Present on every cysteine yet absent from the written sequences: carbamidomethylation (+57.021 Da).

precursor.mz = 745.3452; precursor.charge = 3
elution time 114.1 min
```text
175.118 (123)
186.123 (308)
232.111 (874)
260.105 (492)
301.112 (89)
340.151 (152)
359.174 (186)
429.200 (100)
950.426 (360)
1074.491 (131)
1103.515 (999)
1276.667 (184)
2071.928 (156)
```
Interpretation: CVVVEGGGEMLPTEESHFTR - uncertain, 60%
Neutral mass: 2233.014 Da
Explained peaks: 1103.515 is y(9); 232.111 is a(2); 260.105 is b(2); 359.174 is b(3); 175.118 is y(1); 301.112 is int EGGG

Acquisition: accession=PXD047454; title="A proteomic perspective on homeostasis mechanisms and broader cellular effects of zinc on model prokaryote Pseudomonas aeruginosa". Sample from Pseudomonas aeruginosa PAO1. Sample conditions: material: cells; medium: M9 minimal medium; time: 16 h (mid-log phase). enzyme=trypsin. Instrument | Q Exactive.